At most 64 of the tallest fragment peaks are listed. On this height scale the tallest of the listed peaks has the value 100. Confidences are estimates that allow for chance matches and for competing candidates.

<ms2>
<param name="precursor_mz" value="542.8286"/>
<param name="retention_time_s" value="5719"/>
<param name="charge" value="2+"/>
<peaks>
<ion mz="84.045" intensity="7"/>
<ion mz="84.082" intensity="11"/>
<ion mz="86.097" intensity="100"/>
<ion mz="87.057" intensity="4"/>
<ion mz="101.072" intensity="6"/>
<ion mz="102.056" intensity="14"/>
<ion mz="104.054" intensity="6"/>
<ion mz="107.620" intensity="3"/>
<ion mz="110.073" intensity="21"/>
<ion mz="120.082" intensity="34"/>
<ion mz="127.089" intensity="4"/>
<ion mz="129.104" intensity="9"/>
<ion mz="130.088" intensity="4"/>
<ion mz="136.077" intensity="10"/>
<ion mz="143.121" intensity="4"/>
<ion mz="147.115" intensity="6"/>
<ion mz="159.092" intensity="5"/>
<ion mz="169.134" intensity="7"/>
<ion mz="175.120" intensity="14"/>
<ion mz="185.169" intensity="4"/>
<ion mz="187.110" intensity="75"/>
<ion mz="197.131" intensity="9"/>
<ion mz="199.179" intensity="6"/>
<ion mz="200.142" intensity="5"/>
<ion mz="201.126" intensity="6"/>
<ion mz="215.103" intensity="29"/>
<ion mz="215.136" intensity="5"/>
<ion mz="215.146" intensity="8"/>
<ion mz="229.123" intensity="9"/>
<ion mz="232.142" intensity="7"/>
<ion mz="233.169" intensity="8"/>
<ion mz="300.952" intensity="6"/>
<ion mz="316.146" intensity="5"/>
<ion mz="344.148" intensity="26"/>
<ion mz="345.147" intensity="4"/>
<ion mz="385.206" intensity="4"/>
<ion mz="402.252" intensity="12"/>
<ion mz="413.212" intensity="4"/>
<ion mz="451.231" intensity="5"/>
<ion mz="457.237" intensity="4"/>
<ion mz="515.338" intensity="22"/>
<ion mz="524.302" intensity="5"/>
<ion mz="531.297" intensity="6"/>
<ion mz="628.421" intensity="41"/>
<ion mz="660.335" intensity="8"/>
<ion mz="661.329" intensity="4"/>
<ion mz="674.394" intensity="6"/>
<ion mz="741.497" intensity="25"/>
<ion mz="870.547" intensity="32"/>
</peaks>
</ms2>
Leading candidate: DVEILLNLR (0.99)
Calculated monoisotopic mass: 1083.6288 Da
Share of listed intensity explained: 62%
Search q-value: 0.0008
Protein match: RAD50-interacting protein 1 (RINT1, Q6NUQ1)
Species: Homo sapiens
Observed mass: 1083.643 Da
Specificity: one end was not made by the enzyme
Assigned peaks:
m/z 84.045: imm. E-H2O
m/z 86.097: imm. L/I
m/z 87.057: imm. N
m/z 102.056: imm. E
m/z 175.120: y1
m/z 187.110: a2
m/z 215.103: b2
m/z 316.146: a3
m/z 344.148: b3
m/z 402.252: y3
m/z 457.237: b4
m/z 515.338: y4
m/z 628.421: y5
m/z 741.497: y6
m/z 870.547: y7

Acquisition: Sample from Homo sapiens. Proteolytic enzyme: trypsin. Recorded with HCD fragmentation (instrument: Q Exactive).